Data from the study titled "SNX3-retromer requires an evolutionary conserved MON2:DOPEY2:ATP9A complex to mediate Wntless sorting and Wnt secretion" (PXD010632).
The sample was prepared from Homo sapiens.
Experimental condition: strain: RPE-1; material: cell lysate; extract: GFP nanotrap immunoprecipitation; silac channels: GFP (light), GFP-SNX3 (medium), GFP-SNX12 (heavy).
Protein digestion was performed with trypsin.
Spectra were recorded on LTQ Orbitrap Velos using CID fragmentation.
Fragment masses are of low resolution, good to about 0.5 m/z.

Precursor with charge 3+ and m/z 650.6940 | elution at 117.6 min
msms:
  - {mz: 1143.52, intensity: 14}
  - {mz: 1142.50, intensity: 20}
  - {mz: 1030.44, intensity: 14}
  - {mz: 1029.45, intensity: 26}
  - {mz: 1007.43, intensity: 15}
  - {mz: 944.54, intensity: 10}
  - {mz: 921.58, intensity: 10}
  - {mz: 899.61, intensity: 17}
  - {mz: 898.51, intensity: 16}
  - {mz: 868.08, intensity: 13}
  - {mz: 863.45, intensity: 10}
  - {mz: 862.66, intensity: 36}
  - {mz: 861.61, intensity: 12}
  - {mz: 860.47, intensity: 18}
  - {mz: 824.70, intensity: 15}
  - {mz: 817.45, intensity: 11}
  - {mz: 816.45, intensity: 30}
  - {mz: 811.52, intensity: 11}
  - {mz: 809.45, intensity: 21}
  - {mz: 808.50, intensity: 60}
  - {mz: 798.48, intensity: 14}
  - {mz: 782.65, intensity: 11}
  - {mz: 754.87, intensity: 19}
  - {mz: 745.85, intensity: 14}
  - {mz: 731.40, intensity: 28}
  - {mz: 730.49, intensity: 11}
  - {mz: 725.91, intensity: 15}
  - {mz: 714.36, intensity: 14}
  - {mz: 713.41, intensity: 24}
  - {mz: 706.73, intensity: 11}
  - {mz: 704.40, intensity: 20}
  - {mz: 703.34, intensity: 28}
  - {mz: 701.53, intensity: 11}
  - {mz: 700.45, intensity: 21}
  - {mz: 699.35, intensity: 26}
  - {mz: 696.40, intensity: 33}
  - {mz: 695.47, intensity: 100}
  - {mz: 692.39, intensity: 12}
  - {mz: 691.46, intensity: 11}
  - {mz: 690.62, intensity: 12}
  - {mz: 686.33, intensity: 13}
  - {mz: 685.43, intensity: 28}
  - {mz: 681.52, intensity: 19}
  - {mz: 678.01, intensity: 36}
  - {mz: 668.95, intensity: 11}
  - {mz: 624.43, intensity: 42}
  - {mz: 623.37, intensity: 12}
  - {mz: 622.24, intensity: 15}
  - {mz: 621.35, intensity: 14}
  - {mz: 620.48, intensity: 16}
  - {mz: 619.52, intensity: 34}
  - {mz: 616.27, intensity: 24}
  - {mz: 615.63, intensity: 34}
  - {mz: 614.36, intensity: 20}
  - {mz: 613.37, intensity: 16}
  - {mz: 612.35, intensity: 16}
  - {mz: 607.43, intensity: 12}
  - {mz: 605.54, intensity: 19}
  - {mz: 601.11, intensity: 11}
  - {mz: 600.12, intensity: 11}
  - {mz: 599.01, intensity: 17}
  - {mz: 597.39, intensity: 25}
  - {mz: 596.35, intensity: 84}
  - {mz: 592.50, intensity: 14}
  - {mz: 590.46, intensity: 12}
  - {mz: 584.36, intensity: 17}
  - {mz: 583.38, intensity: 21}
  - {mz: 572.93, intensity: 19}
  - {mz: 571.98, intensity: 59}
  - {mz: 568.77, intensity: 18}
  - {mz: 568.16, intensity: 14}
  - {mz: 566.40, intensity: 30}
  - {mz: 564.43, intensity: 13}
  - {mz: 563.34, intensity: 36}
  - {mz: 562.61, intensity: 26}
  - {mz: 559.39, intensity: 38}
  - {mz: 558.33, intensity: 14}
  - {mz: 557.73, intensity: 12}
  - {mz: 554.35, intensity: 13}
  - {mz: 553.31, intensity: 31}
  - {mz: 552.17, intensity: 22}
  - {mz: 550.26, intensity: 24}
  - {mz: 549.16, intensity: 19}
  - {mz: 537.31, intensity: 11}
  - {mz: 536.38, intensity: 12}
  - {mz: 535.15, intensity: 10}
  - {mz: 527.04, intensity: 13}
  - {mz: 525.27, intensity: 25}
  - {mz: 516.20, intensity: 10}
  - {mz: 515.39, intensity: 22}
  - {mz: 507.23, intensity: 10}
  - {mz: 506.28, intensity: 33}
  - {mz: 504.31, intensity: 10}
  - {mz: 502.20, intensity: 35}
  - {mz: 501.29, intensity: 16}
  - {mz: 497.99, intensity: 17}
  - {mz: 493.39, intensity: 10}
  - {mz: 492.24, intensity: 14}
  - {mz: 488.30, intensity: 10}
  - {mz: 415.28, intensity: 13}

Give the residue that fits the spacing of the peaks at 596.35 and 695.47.
The observed gap, 99.12, agrees with the residue mass of valine (V), 99.07.

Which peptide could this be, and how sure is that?
1) LLC[Carbamidomethyl]EHQFTIIVAELQK[Label:13C(6)15N(2)], 0.99

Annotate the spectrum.
695.47: y(6); 596.35: y(5); 808.50: y(7); 571.98: b(9)^2; 678.01: b(11)^2; 862.66: y(14)^2; 619.52: b(10)-H2O^2; 696.40: y(6) 13C; 506.28: b(8)-H2O^2; 1029.45: b(8); 597.39: y(5) 13C; 525.27: y(4); 713.41: b(12)^2; 515.39: b(8)^2; 809.45: y(7) 13C; 1142.50: b(9); 898.51: b(15)^2; 1143.52: b(9) 13C; 1030.44: b(8) 13C; 782.65: y(13)^2; 921.58: y(8)

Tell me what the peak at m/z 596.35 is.
What appears at m/z 596.35 is y(5), namely the last 5 residues (AELQK), charge 1+.